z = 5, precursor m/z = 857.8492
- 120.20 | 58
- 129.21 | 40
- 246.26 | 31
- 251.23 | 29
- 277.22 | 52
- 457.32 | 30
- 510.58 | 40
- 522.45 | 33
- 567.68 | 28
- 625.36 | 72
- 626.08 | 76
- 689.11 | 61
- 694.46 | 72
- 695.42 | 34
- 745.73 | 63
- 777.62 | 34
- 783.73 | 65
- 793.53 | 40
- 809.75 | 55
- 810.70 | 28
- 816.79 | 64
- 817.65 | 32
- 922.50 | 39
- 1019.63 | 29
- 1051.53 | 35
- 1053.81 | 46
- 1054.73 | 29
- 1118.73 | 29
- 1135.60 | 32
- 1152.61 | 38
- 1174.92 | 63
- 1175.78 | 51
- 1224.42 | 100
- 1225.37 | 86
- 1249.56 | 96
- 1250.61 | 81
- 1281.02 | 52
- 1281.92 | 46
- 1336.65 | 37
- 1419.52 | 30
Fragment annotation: 120.20 imm. F | 129.21 y1-18 | 246.26 y2 | 251.23 b2 | 510.58 b9(2+) | 522.45 y4 | 625.36 y11(2+) | 689.11 b12(2+) | 694.46 y6 | 695.42 y6 M+1 | 745.73 b13(2+) or b19(3+) | 777.62 b7 | 783.73 b20(3+) | 793.53 y7 | 809.75 b14(2+) | 816.79 b21(3+) | 922.50 y8 | 1019.63 b9 | 1051.53 y9 | 1053.81 b18(2+) | 1152.61 y10 | 1174.92 b20(2+) | 1224.42 b21(2+) | 1249.56 y11 | 1250.61 y11 M+1 | 1281.02 b22(2+) | 1336.65 y12
Putative peptide: LHEKGVLLEIEDLQVNQFKNVIFEISPTEEVGDFEVK, near certain
PTMs: none; Calculated monoisotopic mass: 4284.2206 Da; Precursor mass error: -2.6 ppm; Intensity explained: 72%; Cleavages seen: 18 of 36; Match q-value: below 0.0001; From protein: Ras GTPase-activating-like protein IQGAP1 (IQGAP1, P46940); Residues: 1568-1604; Taxon: Homo sapiens; Precursor neutral mass: 4284.210 Da

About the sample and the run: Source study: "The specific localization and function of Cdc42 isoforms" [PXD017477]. This sample is of Homo sapiens origin. The sample: strain: HEK; material: cell lysate; extract: GFP-Trap immunoprecipitation, on-bead trypsin/LysC digest; time: 2 days after transfection. Proteins were subjected to digestion with trypsin. The peptide ions were fragmented by HCD; the mass spectrometer was Orbitrap Fusion. Low-resolution MS/MS; allow 0.5 m/z on fragment masses.